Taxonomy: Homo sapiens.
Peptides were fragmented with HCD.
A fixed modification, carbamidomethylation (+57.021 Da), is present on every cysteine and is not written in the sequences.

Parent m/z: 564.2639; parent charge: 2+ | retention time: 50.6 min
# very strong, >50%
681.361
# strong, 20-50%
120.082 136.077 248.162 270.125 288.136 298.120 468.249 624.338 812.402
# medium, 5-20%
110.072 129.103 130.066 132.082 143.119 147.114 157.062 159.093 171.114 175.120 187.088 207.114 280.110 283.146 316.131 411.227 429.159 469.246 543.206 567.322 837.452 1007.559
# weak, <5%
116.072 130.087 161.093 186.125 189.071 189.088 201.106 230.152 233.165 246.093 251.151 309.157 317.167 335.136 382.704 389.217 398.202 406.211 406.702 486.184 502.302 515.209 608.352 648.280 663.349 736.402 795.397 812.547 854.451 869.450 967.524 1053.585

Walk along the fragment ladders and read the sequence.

Converting the precursor at m/z 564.2639 (2+) to neutral mass gives 1126.513 Da.

With water plus a proton (19.018) as the starting point, the y ladder from the C-terminus reads:
y1 147.114: +128.096 = K
y2 248.162: +101.048 = T
y3 411.227: +163.065 = Y
y4 468.249: +57.022 = G
y5 567.322: +99.073 = V
y6 624.338: +57.016 = G
y7 681.361: +57.023 = G
y8 812.402: +131.041 = M
End of the y ladder to MH+: 315.12 = a gap that could be E + W

These singly charged ions give only part of the sequence: (315.12 Da)MGGVGYTK.

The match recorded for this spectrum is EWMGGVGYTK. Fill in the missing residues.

EW accounts for the 315.12 gap (calc. 315.122).
Calculated mass 1126.512 Da; observed 1126.513 Da.

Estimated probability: 99%
Fragment ions:
y7+: 681.361
y8+: 812.402
y4+: 468.249
a2+: 288.136
immonium Y: 136.077
b2-H2O+: 298.120
y2+: 248.162
y6+: 624.338
y1-H2O+: 129.103
y3+: 411.227
b2+: 316.131
y1+: 147.114
b3-H2O+: 429.159
b5-H2O+: 543.206
immonium W: 159.093
y5+: 567.322
y2-H2O+: 230.152
y1-NH3+: 130.087
y7-H2O+: 663.349
y8++: 406.702
b4-H2O+: 486.184
internal-MGG: 246.093
internal-MG: 189.071